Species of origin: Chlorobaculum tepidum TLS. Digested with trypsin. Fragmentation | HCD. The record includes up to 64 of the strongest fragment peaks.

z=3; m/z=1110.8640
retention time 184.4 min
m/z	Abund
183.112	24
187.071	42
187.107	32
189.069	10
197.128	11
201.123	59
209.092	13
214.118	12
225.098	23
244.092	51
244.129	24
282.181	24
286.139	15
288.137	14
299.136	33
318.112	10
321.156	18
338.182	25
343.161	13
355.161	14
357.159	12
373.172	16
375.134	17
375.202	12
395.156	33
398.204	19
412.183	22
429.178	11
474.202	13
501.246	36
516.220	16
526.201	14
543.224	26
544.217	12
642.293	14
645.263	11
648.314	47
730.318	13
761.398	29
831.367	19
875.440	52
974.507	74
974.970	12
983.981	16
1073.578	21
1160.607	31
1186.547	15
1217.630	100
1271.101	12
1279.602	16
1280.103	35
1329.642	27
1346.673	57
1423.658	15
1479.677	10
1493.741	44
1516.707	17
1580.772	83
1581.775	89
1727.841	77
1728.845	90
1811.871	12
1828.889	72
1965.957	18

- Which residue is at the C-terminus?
  Residue: arginine (R).

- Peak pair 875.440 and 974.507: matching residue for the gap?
  The step is 99.067; valine (V) has residue mass 99.068 and matches it.

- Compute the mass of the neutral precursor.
  3329.570 Da, the result of (m/z minus 1.00728) times 3.

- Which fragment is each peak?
  338.182	y2 +YR
501.246	y3 +Y
648.314	y4 +F
761.398	y5 +L
875.440	y6 +N
974.507	y7 +V
1073.578	y8 +V
1160.607	y9 +S
1217.630	y10 +G
1346.673	y11 +E
1493.741	y12 +F
1580.772	y13 +S
1727.841	y14 +F
1828.889	y15 +T
1965.957	y16 +H
1186.547	y20 2+
1279.602	y22 2+ +SV
201.123	b2 +IS
321.156	y2-NH3
1329.642	y11-NH3
1811.871	y15-NH3
974.970	y16-NH3 2+
183.112	b2-H2O
282.181	b3-H2O
187.071	int. GE
187.107	int. SV
189.069	int. GM
214.118	int. VN
225.098	int. SH
244.092	int. GEG
244.129	int. SVG
286.139	int. VGE
288.137	int. GMV
318.112	int. EGM
343.161	int. VGEG
373.172	int. SVGE
375.134	int. GEGM
375.202	int. NLF
474.202	int. FYY
1280.103	y22 2+ iso1
1581.775	y13 iso1
1728.845	y14 iso1

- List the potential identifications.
  ISVGEGMVSVGDFSHTFSFEGSVVNLFYYR [almost certain, 99%]

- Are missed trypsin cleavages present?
  No.

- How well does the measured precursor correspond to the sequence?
  m/z (calc) = 1110.8640; error = 0.0 ppm.

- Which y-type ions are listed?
  y2, y3, y4, y5, y6, y7, y8, y9, y10, y11, y12, y13, y14, y15, y16, y20 and y22.

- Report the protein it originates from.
  Bacteriochlorophyll a protein (fmoA, Q46393), residues 97 to 126.